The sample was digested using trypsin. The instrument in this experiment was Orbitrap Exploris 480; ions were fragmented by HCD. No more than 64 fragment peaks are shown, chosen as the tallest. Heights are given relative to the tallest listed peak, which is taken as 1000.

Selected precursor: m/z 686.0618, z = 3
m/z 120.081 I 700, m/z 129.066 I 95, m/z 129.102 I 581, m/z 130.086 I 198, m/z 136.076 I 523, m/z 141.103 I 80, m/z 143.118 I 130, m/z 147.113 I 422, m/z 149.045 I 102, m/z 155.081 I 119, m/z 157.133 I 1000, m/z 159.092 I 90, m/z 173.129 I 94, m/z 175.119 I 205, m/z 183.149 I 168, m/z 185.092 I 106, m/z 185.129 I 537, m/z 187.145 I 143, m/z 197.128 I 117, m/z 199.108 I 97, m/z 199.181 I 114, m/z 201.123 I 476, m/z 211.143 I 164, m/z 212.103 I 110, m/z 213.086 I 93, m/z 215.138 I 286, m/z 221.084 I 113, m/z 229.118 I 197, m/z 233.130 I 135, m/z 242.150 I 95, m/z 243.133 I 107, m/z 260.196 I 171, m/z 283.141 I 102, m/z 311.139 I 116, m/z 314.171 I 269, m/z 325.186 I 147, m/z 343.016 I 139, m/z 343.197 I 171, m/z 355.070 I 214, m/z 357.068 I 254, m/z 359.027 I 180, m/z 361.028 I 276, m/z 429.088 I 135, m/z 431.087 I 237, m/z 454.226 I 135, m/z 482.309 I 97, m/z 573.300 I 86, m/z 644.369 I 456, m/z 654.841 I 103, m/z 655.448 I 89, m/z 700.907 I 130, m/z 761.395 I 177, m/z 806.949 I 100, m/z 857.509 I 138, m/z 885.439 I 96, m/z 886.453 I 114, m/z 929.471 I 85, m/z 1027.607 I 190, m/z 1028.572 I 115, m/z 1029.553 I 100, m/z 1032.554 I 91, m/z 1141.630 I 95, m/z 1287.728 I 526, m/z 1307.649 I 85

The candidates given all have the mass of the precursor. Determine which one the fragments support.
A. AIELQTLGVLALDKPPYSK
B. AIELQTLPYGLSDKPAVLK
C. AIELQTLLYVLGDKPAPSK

(B)
Matched b and y ions: 7 for A, 11 for B and 6 for C.

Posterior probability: 99%
Assignments:
129.102  y1-H2O
130.086  y1-NH3
136.076  imm Y
147.113  y1
157.133  a2
185.129  b2
260.196  y2
314.171  b3
325.186  int. LQT-H2O
343.197  int. LQT
644.369  y12^2
655.448  y6
700.907  y13^2
806.949  y15-NH3^2
857.509  y8
1027.607  y10
1029.553  b9
1287.728  y12